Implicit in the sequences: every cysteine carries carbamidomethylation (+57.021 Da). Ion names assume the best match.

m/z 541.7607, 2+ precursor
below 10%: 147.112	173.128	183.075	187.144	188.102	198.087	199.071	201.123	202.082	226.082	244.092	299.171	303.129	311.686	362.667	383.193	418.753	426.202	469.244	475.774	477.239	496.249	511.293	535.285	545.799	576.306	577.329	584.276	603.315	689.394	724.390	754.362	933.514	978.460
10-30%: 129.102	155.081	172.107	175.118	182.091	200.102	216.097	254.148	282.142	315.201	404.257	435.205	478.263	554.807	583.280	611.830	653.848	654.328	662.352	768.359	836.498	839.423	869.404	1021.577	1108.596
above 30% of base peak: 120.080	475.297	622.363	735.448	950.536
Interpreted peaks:
120.080: imm. F
129.102: y1-H2O
147.112: y1
201.123: y2-NH3
216.097: a2
226.082: b2-H2O
244.092: b2
315.201: y3
478.263: y4
577.329: y5
839.423: y7
Candidate sequences:
1) NEDFVYPAK, very strong, 99%
Calculated mass: 1081.5080 Da
Precursor mass error: -1.1 ppm
Intensity explained: 18%
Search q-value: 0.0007
Protein: Caprin-1_dimer domain-containing protein (CELE_T23C6.4, O02040)
Position in protein: 39-47
Protein's organism: Caenorhabditis elegans
Residues whose order the peaks leave open: N1-E2, D3-F4, P7-A8

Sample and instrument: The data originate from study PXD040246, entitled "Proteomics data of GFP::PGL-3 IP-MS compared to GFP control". Sample: Caenorhabditis elegans. Experimental condition: material: embryos; treatment: heat stress (26 °C); extract: GFP-Trap immunoprecipitation. Digestion was done with trypsin. Spectra were recorded on Orbitrap Exploris 480 using HCD fragmentation.